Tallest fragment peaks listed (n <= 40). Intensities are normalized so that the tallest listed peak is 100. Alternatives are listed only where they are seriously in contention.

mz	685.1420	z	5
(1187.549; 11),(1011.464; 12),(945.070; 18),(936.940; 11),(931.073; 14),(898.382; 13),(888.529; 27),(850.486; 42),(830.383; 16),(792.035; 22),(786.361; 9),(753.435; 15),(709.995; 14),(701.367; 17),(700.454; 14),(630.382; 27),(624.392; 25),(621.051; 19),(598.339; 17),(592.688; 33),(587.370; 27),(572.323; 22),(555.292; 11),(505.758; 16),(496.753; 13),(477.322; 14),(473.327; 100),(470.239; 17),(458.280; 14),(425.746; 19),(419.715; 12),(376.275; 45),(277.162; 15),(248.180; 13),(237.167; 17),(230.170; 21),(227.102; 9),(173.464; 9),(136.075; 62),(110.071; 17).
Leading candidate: [+229.1629]-NIDEHTAVGDAYHGYWSLDNYALNPK[+229.1629]
Est. probability: 90%
Modified residues: a TMT 6/10/11-plex tag on the N-terminus and a TMT 6/10/11-plex tag on K26 | Elemental formula: C149[13C]8H227N37[15N]2O47 | Calculated monoisotopic mass: 3420.6781 Da | Error: -1.3 ppm | Backbone bonds with an ion: 12 of 25 | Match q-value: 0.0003
Peak labels: y2 at 473.327, immonium Y at 136.075, y1 at 376.275, y3 at 587.370, b3 at 572.323, b19^3 at 792.035, cleaved tag at 230.170, b4 at 701.367, y2^2 at 237.167, immonium H at 110.071, b6^2 at 470.239, b7^2 at 505.758, y4 at 700.454, b7-H2O^2 at 496.753, b5^2 at 419.715, b15^2 at 936.940, b19^2 at 1187.549, b8^2 at 555.292

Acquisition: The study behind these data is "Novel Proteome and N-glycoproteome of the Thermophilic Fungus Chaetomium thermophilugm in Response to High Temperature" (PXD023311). The sample was sourced from Thermochaetoides thermophila. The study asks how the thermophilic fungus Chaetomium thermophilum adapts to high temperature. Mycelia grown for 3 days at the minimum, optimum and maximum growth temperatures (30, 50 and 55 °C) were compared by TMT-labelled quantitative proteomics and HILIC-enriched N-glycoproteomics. The protease here was trypsin. How were the spectra acquired? On Q Exactive Plus, using HCD.